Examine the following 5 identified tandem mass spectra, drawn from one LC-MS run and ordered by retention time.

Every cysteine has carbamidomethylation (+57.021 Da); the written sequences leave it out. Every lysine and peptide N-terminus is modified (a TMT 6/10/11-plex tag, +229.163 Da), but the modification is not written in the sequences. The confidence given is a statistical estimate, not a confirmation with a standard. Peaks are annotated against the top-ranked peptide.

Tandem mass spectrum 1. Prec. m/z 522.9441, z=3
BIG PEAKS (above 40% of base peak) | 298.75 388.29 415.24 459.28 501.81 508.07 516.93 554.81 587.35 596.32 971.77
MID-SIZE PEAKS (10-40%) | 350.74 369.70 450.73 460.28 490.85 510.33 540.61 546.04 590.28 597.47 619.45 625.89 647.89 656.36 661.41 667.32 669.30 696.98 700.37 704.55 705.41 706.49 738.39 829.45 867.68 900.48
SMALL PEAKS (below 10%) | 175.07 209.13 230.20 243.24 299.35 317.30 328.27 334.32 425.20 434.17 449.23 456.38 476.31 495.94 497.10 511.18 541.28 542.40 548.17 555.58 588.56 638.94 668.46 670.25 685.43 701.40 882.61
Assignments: y_1 +R at 175.07 | y_3 +AA at 317.30 | y_4 +A at 388.29 | y_6 +HA at 596.32 | y_6^2+ at 298.75 | y_7 +A at 667.32 | y_7^2+ at 334.32 | y_8 +A at 738.39 | y_8^2+ at 369.70 | y_9^2+ +E at 434.17 | y_10^2+ +L at 490.85 | b_4 at 587.35 | b_5 +L at 700.37 | b_5^2+ at 350.74 | b_6 +E at 829.45 | b_7 +A at 900.48 | b_7^2+ at 450.73 | b_10^2+ +AHA at 590.28 | b_11^2+ +A at 625.89 | b_12^2+ +A at 661.41 | b_13^2+ +A at 696.98 | y_9-18^2+ at 425.20 | y_5 or b_3 at 459.28 | b_9-18^2+ or y_11-18^2+ at 546.04 | y_11^2+ or b_9^2+ at 554.81 | p-18^3+ at 516.93 | y_6 isotope at 597.47 | y_7 isotope at 668.46 | b_5 isotope at 701.40
Suggested sequence: GGDQLEAAHAAAAR [0.99]
Mods: only the fixed ones
Formula: C62[13C]4H108N21[15N]O22
Backbone bonds with an ion: 9 of 13

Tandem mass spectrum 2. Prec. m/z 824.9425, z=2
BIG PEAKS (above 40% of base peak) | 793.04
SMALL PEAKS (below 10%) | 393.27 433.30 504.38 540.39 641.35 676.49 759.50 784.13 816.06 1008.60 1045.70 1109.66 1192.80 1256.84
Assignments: y_3 +AGK at 504.38 | b_1 +Y at 393.27 | b_2 +F at 540.39 | p-18^2+ at 816.06
Suggested sequence: YFTGQM(+15.99)TAAGK [0.90]
Mods: oxidation on M6
Formula: C68[13C]8H119N15[15N]2O21S
Backbone bonds with an ion: 3 of 10

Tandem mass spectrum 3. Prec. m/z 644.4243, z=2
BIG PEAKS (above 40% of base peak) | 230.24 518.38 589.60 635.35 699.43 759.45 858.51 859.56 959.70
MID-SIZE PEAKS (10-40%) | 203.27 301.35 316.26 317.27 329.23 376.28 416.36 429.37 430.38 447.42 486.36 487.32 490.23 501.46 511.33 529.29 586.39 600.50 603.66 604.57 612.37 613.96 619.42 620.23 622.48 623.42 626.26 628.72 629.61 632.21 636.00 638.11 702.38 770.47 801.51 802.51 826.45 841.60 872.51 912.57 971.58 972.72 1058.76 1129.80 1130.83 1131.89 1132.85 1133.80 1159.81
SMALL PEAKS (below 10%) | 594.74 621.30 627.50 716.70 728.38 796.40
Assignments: y_1 +K at 376.28 | y_2 +A at 447.42 | y_3 +A at 518.38 | y_5 +IA at 702.38 | y_6 +G at 759.45 | y_7 +L at 872.51 | y_8 +S at 959.70 | b_1 +V at 329.23 | b_2 +S at 416.36 | b_3 +L at 529.29 | b_4 +G at 586.39 | b_5 +I at 699.43 | b_6 +A at 770.47 | b_7 +A at 841.60 | b_8 +A at 912.57 | y_2-18 at 429.37 | b_3-18 at 511.33 | a_1 at 301.35 | a_3 at 501.46 | p-18^2+ at 635.35
Suggested sequence: VSLGIAAAK [0.99]
Mods: only the fixed ones
Formula: C53[13C]8H108N12[15N]2O15
Backbone bonds with an ion: 8 of 8

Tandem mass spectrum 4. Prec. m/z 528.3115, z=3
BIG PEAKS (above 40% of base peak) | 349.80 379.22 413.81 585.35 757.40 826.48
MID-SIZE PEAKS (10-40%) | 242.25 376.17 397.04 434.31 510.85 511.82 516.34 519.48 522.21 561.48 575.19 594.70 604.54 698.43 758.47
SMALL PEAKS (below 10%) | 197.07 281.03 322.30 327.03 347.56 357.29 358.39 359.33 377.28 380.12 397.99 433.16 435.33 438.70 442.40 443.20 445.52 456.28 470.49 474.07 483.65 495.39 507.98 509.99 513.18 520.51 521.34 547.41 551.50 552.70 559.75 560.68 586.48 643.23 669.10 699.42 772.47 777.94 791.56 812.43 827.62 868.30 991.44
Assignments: y_7 at 757.40 | y_7^2+ at 379.22 | y_8^2+ +Q at 443.20 | b_2 +IL at 456.28 | b_3 +E at 585.35 | b_4 +L at 698.43 | b_4^2+ at 349.80 | b_5 +Q at 826.48 | b_5^2+ at 413.81 | y_8-18^2+ at 434.31 | b_3 isotope at 586.48 | b_4 isotope at 699.42 | y_7 isotope at 758.47 | b_5 isotope at 827.62
Suggested sequence: ILELQPVSPAMR [0.99]
Mods: only the fixed ones
Formula: C68[13C]4H124N17[15N]O19S
Backbone bonds with an ion: 4 of 11

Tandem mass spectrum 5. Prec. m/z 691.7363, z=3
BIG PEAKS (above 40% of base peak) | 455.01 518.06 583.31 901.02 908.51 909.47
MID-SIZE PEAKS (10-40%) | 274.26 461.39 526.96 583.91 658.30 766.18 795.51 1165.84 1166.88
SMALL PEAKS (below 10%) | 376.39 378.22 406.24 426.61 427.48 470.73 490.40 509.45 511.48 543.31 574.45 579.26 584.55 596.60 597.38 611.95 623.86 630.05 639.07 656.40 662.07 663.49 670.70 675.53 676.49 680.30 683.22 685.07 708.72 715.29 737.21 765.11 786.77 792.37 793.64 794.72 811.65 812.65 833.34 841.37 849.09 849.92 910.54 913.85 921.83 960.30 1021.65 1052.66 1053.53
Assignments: y_2 +VR at 274.26 | y_8 at 811.65 | y_9 +P at 908.51 | y_9^2+ at 455.01 | y_10 +L at 1021.65 | y_10^2+ at 511.48 | y_14^2+ at 708.72 | y_15^2+ +L at 765.11 | b_4 at 658.30 | b_8 at 1052.66 | b_8^2+ at 526.96 | b_9 +L at 1165.84 | b_9^2+ at 583.31 | y_8 isotope at 812.65 | y_9 isotope at 909.47 | b_9 isotope at 1166.88
Suggested sequence: LSDLPPSLLPPQAGSPVR [0.90]
Mods: only the fixed ones
Formula: C91[13C]4H158N23[15N]O27
Backbone bonds with an ion: 6 of 17

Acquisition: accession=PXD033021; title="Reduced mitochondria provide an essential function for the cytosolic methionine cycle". Sample origin: Paratrimastix pyriformis. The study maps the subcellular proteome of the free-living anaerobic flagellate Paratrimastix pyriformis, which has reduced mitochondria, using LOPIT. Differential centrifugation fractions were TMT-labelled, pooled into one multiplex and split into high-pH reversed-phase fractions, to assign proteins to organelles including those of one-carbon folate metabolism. Experimental condition: material: cells; tmt channels: differential centrifugation subcellular fractions (LOPIT). Protease for the digest: trypsin. Fragment spectra were generated by CID and measured on Orbitrap Fusion. The fragment scans are low resolution (about ±0.5 m/z).